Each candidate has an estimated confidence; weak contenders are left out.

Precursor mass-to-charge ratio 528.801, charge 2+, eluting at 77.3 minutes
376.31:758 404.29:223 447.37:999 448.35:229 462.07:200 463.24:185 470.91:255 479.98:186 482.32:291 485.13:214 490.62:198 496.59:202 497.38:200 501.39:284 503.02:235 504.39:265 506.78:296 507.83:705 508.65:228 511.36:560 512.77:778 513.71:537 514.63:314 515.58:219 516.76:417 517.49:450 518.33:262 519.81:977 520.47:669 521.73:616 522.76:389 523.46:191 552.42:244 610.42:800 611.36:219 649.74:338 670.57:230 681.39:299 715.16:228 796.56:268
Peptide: FLDAYAK[TMT6plex], 98%
Modified residues: a TMT 6/10/11-plex tag on K7; Elemental formula: C48[13C]4H78N9[15N]O13; Explained intensity: 27%; Cleavages seen: 1 of 6; Measured neutral mass: 1055.587 Da; Order taken from the database: F1-L2, D3-K7
Peak labels: y2 or b4 = 447.37, p-H2O++ = 519.81, y3 or b5 = 610.42, y1 or b3 = 376.31, b6 or y4 = 681.39, y5 = 796.56

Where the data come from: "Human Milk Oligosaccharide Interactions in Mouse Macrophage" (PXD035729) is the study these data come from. The specimen is from Mus musculus. Sample details: strain: RAW 264.7; material: macrophage cells; extract: streptavidin enrichment of probe-crosslinked proteins. The digesting enzyme was trypsin. Method used for fragmentation: CID. Fragment masses are of low resolution, good to about 0.5 m/z.